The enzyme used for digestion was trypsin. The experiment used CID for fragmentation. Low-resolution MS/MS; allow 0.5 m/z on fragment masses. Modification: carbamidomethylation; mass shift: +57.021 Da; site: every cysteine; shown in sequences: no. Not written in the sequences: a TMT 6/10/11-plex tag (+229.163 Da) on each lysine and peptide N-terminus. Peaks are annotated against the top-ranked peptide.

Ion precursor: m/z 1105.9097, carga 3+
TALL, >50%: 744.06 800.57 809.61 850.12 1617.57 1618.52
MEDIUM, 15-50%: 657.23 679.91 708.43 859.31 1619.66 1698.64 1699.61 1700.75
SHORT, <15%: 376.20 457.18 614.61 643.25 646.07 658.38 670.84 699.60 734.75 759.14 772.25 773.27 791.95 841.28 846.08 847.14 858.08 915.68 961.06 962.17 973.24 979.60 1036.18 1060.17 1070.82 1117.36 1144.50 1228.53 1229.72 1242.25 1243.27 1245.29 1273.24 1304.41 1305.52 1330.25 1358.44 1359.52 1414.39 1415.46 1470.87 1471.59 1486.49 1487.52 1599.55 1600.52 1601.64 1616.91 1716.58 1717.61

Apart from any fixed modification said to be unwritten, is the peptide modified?
No, nothing to report.

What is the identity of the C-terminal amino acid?
Lysine (K).

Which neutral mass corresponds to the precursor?
3314.707 Da, the result of (m/z minus 1.00728) times 3.

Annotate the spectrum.
y1 376.20, y4 657.23, y5 772.25, y6 859.31, y9 1144.50, y10 1304.41, y13 1617.57, y13 2+ 809.61, y14 1716.58, y17 2+ 979.60, y22 2+ 1229.72, b2 457.18, b4 643.25, b7 973.24, b9 1117.36, b10 1245.29, b11 1358.44, b11 2+ 679.91, b13 1486.49, b14 2+ 800.57, b15 1698.64, b15 2+ 850.12, y13-NH3 1600.52, b12 2+ or y11-H2O 2+ 708.43, b5 or b13 2+ 744.06, b27 2+ or y27-H2O 2+ 1470.87, y13-H2O or b14 1599.55, y4 13C 658.38, y5 13C 773.27, b11 13C 1359.52, b13 13C 1487.52, y13-NH3 13C 1601.64, y13 13C 1618.52, b15 13C 1699.61, y14 13C 1717.61

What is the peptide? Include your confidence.
QVSVTNDGSQLGALVPSECGDLSDPALK
Confidence: 0.99